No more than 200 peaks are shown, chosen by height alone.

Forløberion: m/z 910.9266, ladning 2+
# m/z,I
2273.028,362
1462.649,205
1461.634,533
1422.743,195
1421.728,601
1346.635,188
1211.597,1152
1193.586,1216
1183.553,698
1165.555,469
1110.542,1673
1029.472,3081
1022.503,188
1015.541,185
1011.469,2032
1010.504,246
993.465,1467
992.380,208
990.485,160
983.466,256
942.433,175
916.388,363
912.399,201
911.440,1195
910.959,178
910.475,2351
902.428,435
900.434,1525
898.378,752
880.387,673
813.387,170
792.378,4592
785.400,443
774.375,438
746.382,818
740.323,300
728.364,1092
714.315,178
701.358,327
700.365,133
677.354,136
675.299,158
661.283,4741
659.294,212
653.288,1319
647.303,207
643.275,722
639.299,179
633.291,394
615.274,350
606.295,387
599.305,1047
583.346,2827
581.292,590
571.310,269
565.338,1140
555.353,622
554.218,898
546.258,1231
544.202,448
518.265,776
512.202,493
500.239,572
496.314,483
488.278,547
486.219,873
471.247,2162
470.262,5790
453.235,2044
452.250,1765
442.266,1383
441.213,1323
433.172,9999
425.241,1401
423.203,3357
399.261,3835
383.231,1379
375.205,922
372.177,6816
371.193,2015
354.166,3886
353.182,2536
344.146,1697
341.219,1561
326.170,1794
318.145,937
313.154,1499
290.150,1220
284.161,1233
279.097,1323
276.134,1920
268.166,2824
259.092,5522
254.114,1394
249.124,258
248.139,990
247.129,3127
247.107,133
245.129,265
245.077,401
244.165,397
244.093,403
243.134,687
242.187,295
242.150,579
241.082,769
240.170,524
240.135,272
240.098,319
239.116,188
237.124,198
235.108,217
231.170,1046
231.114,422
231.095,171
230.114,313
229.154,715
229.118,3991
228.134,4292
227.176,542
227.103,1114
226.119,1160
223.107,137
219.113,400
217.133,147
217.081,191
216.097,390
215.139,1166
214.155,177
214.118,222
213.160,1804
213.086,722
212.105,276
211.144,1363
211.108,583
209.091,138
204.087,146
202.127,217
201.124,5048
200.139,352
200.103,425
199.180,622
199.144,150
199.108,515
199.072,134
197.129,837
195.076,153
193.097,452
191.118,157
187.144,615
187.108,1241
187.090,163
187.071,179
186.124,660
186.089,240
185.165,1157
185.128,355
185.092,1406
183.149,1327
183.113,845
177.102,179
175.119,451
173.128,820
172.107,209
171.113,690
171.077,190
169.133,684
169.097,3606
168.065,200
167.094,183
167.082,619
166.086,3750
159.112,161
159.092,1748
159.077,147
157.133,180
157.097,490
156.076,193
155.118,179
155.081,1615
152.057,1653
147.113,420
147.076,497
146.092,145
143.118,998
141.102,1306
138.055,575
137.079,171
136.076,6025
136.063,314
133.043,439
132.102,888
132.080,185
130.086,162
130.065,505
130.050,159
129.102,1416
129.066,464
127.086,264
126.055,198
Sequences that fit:
1) SPSVVISDDEPGYDLDL (99%)
PTMs: none | Calculated mass: 1819.8364 Da | Share of listed intensity explained: 36% | Cleavages seen: 11 of 16 | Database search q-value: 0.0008 | Source protein: Hypoxanthine-guanine phosphoribosyltransferase (Hprt1, P00493) | Measured neutral mass: 1819.839 Da | Cleavage: one end was not made by the enzyme | Residues the ladder does not order: S1-P2, S3-V4, S7-D8, P11-G12, Y13-D14
Assignments:
mz,ion
132.102,y1+
136.076,imm(Y)
137.079,imm(Y) M+1
157.097,a2+
167.082,b2-H2O+
185.092,b2+
229.118,y2-H2O+
247.129,y2+
254.114,b3-H2O+
284.161,PSV internal
318.145,PGY internal
344.146,DLD internal
353.182,b4-H2O+
371.193,b4+
383.231,PSVV internal
399.261,SVVI internal
433.172,PGYD internal
442.266,a5+
452.250,b5-H2O+
470.262,b5+
496.314,PSVVI internal
546.258,PGYDL internal
555.353,a6+
565.338,b6-H2O+
583.346,b6+
661.283,PGYDLD internal
774.375,y7-H2O+
785.400,b8+
792.378,y7+
900.434,b9+
1011.469,b10-H2O+
1029.472,b10+
1183.553,b12+
1461.634,b14+
1462.649,b14+ M+1

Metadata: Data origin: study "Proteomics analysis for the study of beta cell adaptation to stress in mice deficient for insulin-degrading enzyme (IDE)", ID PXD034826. The specimen is from Mus musculus. Conditions of this sample: strain: NOD; material: pancreatic islets. The proteins were cleaved with trypsin. The peptides were measured on timsTOF. Fragments with a clear isotope pattern were recalculated as singly charged ions.